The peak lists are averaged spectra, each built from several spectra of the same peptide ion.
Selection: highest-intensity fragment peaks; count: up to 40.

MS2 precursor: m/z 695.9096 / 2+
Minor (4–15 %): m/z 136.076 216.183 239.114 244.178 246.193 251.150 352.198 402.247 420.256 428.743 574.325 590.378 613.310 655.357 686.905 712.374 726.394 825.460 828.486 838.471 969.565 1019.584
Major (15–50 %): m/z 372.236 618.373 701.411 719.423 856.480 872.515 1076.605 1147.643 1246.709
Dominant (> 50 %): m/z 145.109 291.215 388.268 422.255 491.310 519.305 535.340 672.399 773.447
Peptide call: [+144.1021]-VAGFVTHLMK[+144.1021] (almost certain, 99%)
Mods: an iTRAQ 4-plex tag on the N-terminus and an iTRAQ 4-plex tag on K10
Calculated mass: 1389.8046 Da
Matched intensity: 84%
Cleavages seen: 9 of 9
Stretches of unproven order: none
Ion assignments:
145.109  whole tag
216.183  a1
239.114  int(TH)
244.178  b1
251.150  int(HL)
291.215  y1
352.198  int(THL)
372.236  b3
422.255  y2
428.743  b7 2+
491.310  a4
519.305  b4
535.340  y3
574.325  y9 2+
590.378  a5
618.373  b5
672.399  y4
686.905  p-H2O 2+
701.411  b6-H2O
719.423  b6
773.447  y5
828.486  a7
838.471  b7-H2O
856.480  b7
872.515  y6
969.565  b8
1019.584  y7
1076.605  y8
1147.643  y9

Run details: The material is from Plasmodium falciparum. These are HCD spectra.